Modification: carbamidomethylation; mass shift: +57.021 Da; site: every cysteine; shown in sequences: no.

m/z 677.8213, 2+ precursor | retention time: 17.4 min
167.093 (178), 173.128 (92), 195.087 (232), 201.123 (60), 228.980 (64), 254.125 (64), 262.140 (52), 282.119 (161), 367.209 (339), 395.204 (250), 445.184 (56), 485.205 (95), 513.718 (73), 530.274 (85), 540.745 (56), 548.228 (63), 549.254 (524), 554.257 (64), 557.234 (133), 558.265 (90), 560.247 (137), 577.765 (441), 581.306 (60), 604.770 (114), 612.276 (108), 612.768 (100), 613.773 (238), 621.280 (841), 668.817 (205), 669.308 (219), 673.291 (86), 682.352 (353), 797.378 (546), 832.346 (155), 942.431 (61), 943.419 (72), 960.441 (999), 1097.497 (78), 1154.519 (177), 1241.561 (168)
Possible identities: {"ISGHYDTYRDK": "99%"}
Chemical formula: C59H87N17O20
Error: -2.4 ppm
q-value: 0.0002
Order not shown by the fragments: Y8-R9
What each peak is: y7 960.441, y10²⁺ 621.280, y6 797.378, y8²⁺ 549.254, y9²⁺ 577.765, y5 682.352, a4 367.209, b4 395.204, int. GH 195.087, parent-NH3²⁺ 669.308, parent-H2O²⁺ 668.817, int. GH-CO 167.093, y9 1154.519, y10 1241.561, int. SGH 282.119, b10²⁺ 604.770, y10-H2O²⁺ 612.276, y10-NH3²⁺ 612.768, a2 173.128, b5 558.265, b6 673.291, a5 530.274, y8 1097.497, y7-NH3 943.419, y7-H2O 942.431, b2 201.123, y4 581.306, int. SGHY 445.184, y8-NH3²⁺ 540.745, y2 262.140

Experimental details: Sample conditions: organism: Metallosphaera javensis and Candidatus Micrarchaeota ARM-1; material: whole cells; treatment: co-culture with symbiont ARM-1. The proteins were cleaved with trypsin. MS/MS on Orbitrap Exploris 480, fragmentation by HCD.